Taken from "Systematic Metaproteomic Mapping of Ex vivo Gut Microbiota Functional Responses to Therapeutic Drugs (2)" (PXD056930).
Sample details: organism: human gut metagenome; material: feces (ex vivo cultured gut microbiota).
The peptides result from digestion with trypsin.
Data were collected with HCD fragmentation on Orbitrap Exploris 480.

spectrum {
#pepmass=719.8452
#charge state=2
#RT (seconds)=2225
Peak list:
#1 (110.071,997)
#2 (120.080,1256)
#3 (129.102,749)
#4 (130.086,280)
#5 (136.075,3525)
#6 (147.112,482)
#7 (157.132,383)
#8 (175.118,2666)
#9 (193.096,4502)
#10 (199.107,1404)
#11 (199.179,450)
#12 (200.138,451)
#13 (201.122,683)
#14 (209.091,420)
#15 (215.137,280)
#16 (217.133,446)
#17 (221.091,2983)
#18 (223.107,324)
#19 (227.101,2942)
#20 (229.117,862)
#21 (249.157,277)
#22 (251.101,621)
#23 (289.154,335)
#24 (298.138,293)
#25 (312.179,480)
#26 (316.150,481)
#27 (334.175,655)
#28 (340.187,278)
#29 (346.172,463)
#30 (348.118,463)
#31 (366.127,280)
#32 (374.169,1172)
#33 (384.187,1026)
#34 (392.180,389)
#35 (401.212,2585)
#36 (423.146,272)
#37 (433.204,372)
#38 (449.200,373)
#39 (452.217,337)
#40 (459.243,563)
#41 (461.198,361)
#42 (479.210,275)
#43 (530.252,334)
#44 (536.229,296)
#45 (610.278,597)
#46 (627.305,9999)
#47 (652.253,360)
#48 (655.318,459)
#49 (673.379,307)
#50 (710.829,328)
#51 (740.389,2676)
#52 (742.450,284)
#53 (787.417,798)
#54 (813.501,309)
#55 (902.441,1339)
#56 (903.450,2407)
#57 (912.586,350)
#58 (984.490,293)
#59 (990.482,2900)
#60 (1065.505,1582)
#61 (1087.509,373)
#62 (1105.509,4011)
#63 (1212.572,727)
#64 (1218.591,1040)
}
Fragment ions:
136.075: Imm-Y
175.118: y1
193.096: a2
199.107: PE-28 internal
201.122: LD-28 internal
209.091: PE-18 internal
221.091: b2
223.107: SY-28 internal
227.101: PE internal
229.117: LD internal
251.101: SY internal
298.138: LDS-18 internal
316.150: LDS internal
334.175: b3
340.187: IPE internal
348.118: DSY-18 internal
366.127: DSY internal
384.187: y3-17
392.180: YLD internal
401.212: y3
449.200: b4
479.210: YLDS internal
530.252: y4
536.229: b5
610.278: y5-17
627.305: y5
710.829: precursor-18(2+)
740.389: y6
903.450: y7
990.482: y8
1105.509: y9
1218.591: y10
Leading candidate: GYLDSYIPEPER (secure)
Monoisotopic mass: 1437.6776 Da; Measured neutral mass: 1437.676 Da; Cleavage: one end was not made by the enzyme